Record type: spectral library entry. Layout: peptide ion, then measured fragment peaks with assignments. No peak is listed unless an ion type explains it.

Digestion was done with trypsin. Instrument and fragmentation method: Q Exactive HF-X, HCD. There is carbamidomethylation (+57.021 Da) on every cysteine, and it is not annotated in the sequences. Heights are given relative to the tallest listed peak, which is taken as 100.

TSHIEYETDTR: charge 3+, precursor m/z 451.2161
102.057	29.8% immonium E
110.073	15.8% immonium H
136.078	80.6% immonium Y
175.122	14.8% y1
246.627	5.6% y4++
259.145	3.6% y2-NH3
276.170	100.0% y2
284.643	3.9% b5++
308.138	6.3% b3-H2O
326.150	24.1% b3
338.187	3.7% internal-SHI
362.190	3.6% internal-HIE-H2O
380.197	4.5% internal-HIE
391.199	21.8% y3
439.238	14.0% b4
467.235	4.5% internal-SHIE
492.248	42.5% y4
540.287	4.0% a5
550.271	6.5% b5-H2O
568.281	33.9% b5
621.292	15.8% y5
860.394	3.5% b7
Reliability: 0.99

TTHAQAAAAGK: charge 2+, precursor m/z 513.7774
110.073	29.8% immonium H
129.104	16.3% y1-H2O
130.088	12.3% y1-NH3
147.115	11.4% y1
175.110	10.1% a2
181.111	2.7% internal-HA-CO
186.126	7.6% y2-H2O
187.110	1.7% y2-NH3
203.105	6.7% b2
204.137	22.6% y2
209.106	10.5% internal-HA
239.118	3.7% internal-TH
271.144	2.3% internal-AQA
275.175	14.2% y3
322.155	10.0% b3-H2O
337.165	1.7% internal-HAQ
340.166	17.9% b3
342.181	2.5% internal-AQAA
346.213	7.1% y4
383.207	2.4% a4
404.218	2.5% y9-NH3++
411.205	7.9% b4
412.728	100.0% y9++
417.251	5.9% y5
454.245	1.5% y10-H2O++
463.253	12.9% y10++
488.290	10.6% y6
504.773	6.0% parent-H2O++
539.262	4.5% b5
599.323	6.9% y7-NH3
610.304	4.9% b6
616.350	15.9% y7
681.342	6.7% b7
687.388	41.8% y8
734.368	1.6% b8-H2O
752.380	8.1% b8
823.415	4.0% b9
824.446	13.6% y9
880.441	2.3% b10
Reliability: 0.99

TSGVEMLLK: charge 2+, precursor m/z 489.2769
117.068	3.7% internal-SG-CO
127.052	2.6% internal-SG-H2O
129.104	21.1% y1-H2O
130.088	11.9% y1-NH3
145.063	11.5% internal-SG
147.115	23.8% y1
157.099	5.7% internal-GV
161.094	97.5% a2
171.079	12.5% b2-H2O
189.089	54.7% b2
228.101	21.6% b3-H2O
242.189	2.6% y2-H2O
244.132	3.3% internal-SGV
246.112	11.2% b3
260.200	21.2% y2
261.093	4.8% internal-EM
286.143	9.5% internal-GVE
317.186	8.8% y5++
345.182	2.0% b4
356.169	3.4% internal-EML-H2O
360.163	3.3% internal-VEM
366.724	3.1% y6++
373.177	2.9% internal-SGVE
373.285	14.6% y3
374.179	9.0% internal-EML
417.186	10.7% internal-GVEM
438.753	2.7% y8++
473.247	2.0% internal-VEML
480.271	7.7% parent-H2O++
504.328	18.1% y4
615.362	9.2% y5-H2O
633.372	43.0% y5
700.339	2.9% b7-H2O
732.441	16.8% y6
789.464	100.0% y7
858.486	5.4% y8-H2O
876.496	37.7% y8
Reliability: 0.99